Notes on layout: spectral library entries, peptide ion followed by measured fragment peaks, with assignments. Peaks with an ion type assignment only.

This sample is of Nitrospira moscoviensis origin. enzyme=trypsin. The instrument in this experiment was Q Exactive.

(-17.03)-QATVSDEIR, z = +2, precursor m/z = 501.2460
72.081 , 896 [V immonium]
74.060 , 209 [T immonium]
84.045 , 54 [a1]
86.097 , 1000 [L/I immonium]
102.055 , 121 [E immonium]
173.128 , 385 [internal-TV-CO]
175.118 , 247 [y1]
183.075 , 70 [b2]
183.113 , 111 [internal-TV-H2O]
201.122 , 232 [internal-TV]
266.112 , 112 [b3-H2O]
284.123 , 127 [b3]
288.201 , 261 [y2]
332.107 , 113 [internal-SDE]
417.245 , 274 [y3]
532.267 , 123 [y4]
619.302 , 870 [y5]
718.368 , 76 [y6]
Certainty: 99%

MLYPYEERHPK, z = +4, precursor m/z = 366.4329
102.055 , 47 [E immonium]
104.053 , 234 [M immonium]
110.071 , 52 [H immonium]
129.102 , 513 [y1-H2O]
130.086 , 124 [y1-NH3]
136.075 , 1000 [Y immonium]
147.112 , 212 [y1]
217.136 , 225 [a2]
226.153 , 103 [y2-H2O]
233.127 , 113 [internal-YP-CO]
244.164 , 223 [y2]
245.131 , 70 [b2]
249.158 , 205 [internal-LY-CO]
261.120 , 36 [internal-YP]
277.154 , 49 [internal-LY]
333.686 , 32 [y5²⁺]
398.206 , 30 [y6²⁺]
408.193 , 37 [b3]
415.191 , 50 [internal-EER]
479.738 , 71 [y7²⁺]
528.265 , 135 [y8²⁺]
537.325 , 35 [y4]
552.249 , 40 [internal-EERH]
578.254 , 33 [internal-YEER]
666.361 , 38 [y5]
795.410 , 50 [y6]
812.365 , 64 [internal-PYEERH]
958.469 , 65 [y7]
Certainty: 99%

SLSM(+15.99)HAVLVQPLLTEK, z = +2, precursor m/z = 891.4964
129.103 , 395 [y1-H2O]
130.086 , 201 [y1-NH3]
147.113 , 401 [y1]
173.129 , 271 [a2]
181.109 , 77 [internal-HA-CO]
183.150 , 334 [internal-PL-CO]
201.124 , 188 [b2]
209.104 , 220 [internal-HA]
211.144 , 321 [internal-PL]
213.160 , 87 [internal-VL]
215.140 , 86 [internal-LT]
228.135 , 79 [internal-VQ]
258.145 , 316 [y2-H2O]
270.145 , 174 [b3-H2O]
276.156 , 212 [y2]
288.157 , 183 [b3]
308.172 , 123 [internal-HAV]
324.230 , 199 [internal-PLL]
339.205 , 87 [internal-QPL]
372.136 , 77 [internal-SM(+15.99)H]
377.203 , 698 [y3]
425.276 , 174 [internal-PLLT]
443.173 , 102 [internal-SM(+15.99)HA]
490.292 , 391 [y4]
508.254 , 211 [b5-CH4SO]
544.257 , 219 [a5]
554.321 , 145 [internal-PLLTE]
572.251 , 194 [b5]
579.289 , 391 [b6-CH4SO]
603.370 , 71 [y5]
615.297 , 118 [a6]
643.289 , 446 [b6]
678.357 , 309 [b7-CH4SO]
682.416 , 138 [y6-H2O]
700.426 , 1000 [y6]
714.364 , 98 [a7]
742.355 , 404 [b7]
791.446 , 176 [y14²⁺]
810.472 , 129 [y7-H2O]
811.458 , 309 [y7-NH3]
828.481 , 137 [y7]
855.444 , 375 [b8]
927.557 , 249 [y8]
954.507 , 297 [b9]
1018.567 , 246 [b10-CH4SO]
1040.641 , 365 [y9]
1082.568 , 334 [b10]
1139.712 , 363 [y10]
1210.741 , 271 [y11]
1347.799 , 93 [y12]
Certainty: 99%